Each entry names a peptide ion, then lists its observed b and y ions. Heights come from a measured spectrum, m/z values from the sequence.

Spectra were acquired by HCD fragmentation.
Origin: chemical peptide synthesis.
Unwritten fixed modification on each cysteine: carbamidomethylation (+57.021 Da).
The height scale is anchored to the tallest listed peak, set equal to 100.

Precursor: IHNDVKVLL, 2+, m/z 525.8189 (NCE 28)
	132.102 : 13 y1
	245.186 : 39 y2
	251.150 : 73 b2
	344.254 : 3 y3
	354.195 : 6 b6^2+
	365.193 : 9 b3
	403.730 : 45 b7^2+
	460.272 : 58 b8^2+
	469.277 : 100 y8^2+
	472.349 : 9 y4
	480.220 : 16 b4
	571.418 : 10 y5
	579.289 : 32 b5
	686.445 : 7 y6
	707.383 : 24 b6
	800.488 : 57 y7
	806.452 : 32 b7

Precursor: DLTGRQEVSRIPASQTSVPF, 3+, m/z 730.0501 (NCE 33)
	166.086 : 10 y1
	229.118 : 4 b2
	263.139 : 100 y2
	362.207 : 1 y3
	543.289 : 1 b5
	571.799 : 2 b10^2+
	628.341 : 2 b11^2+
	712.386 : 5 b13^2+
	755.902 : 6 b14^2+
	819.932 : 5 b15^2+
	870.455 : 3 b16^2+
	899.458 : 2 b8
	901.481 : 1 y16^2+
	913.971 : 27 b17^2+
	963.506 : 20 b18^2+

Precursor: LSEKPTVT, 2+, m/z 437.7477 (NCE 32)
	120.066 : 89 y1
	201.123 : 32 b2
	381.206 : 5 y7^2+
	417.234 : 100 y4
	458.261 : 9 b4
	545.329 : 29 y5
	555.314 : 12 b5
	656.361 : 10 b6
	674.372 : 26 y6
	755.430 : 12 b7
	761.404 : 71 y7

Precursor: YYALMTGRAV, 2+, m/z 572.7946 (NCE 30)
	327.134 : 55 b2
	398.171 : 47 b3
	402.246 : 14 y4
	503.294 : 37 y5
	511.255 : 4 b4
	634.334 : 66 y6
	747.418 : 45 y7
	818.455 : 100 y8
	981.519 : 11 y9

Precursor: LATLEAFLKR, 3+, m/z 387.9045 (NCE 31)
	175.119 : 36 y1
	185.128 : 21 b2
	282.187 : 4 y4^2+
	286.176 : 4 b3
	303.214 : 11 y2
	317.705 : 11 y5^2+
	382.227 : 13 y6^2+
	399.260 : 3 b4
	416.298 : 13 y3
	438.769 : 21 y7^2+
	489.293 : 15 y8^2+
	494.297 : 14 b9^2+
	524.811 : 10 y9^2+
	563.366 : 29 y4
	634.404 : 58 y5
	763.446 : 100 y6
	876.530 : 23 y7

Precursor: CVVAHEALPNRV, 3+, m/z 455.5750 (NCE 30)
	118.086 : 14 y1
	243.145 : 15 y4^2+
	260.106 : 12 b2
	284.139 : 11 b5^2+
	348.660 : 17 b6^2+
	384.179 : 15 b7^2+
	388.230 : 9 y3
	468.257 : 43 y8^2+
	485.283 : 100 y4
	503.775 : 32 y9^2+
	553.309 : 24 y10^2+
	598.367 : 23 y5
	669.404 : 34 y6
	767.350 : 14 b7
	798.447 : 26 y7

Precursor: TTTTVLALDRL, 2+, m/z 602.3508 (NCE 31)
	203.103 : 43 b2
	288.203 : 9 y2
	304.150 : 2 b3
	400.255 : 2 y7^2+
	403.230 : 11 y3
	405.198 : 5 b4
	504.266 : 3 b5
	516.314 : 24 y4
	587.351 : 62 y5
	700.435 : 100 y6
	799.504 : 33 y7
	900.551 : 27 y8
	1001.599 : 37 y9

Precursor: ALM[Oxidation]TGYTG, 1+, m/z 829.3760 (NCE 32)
	177.087 : 21 y2
	185.128 : 50 b2
	332.164 : 100 b3
	340.150 : 18 y3
	433.212 : 29 b4
	490.233 : 50 b5
	498.219 : 29 y5
	645.255 : 10 y6
	653.296 : 23 b6
	754.344 : 17 b7

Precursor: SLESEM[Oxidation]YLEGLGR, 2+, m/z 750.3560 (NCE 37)
	175.119 : 22 y1
	201.123 : 87 b2
	232.140 : 42 y2
	330.166 : 14 b3
	345.224 : 10 y3
	402.246 : 100 y4
	417.198 : 3 b4
	531.289 : 68 y5
	546.241 : 5 b5
	644.373 : 54 y6
	693.276 : 1 b6
	807.436 : 57 y7
	954.471 : 11 y8
	1083.514 : 4 y9
	1170.546 : 11 y10
	1299.589 : 4 y11

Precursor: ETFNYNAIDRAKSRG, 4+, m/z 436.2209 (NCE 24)
	231.098 : 3 b2
	301.510 : 3 y8^3+
	325.189 : 6 y9^3+
	337.706 : 9 y6^2+
	363.204 : 12 y10^3+
	395.220 : 54 y7^2+
	417.558 : 36 y11^3+
	451.762 : 77 y8^2+
	455.573 : 54 y12^3+
	487.281 : 100 y9^2+
	492.209 : 5 b4
	504.595 : 83 y13^3+
	538.278 : 12 y14^3+
	544.302 : 73 y10^2+
	625.834 : 34 y11^2+
	655.272 : 4 b5
	682.855 : 17 y12^2+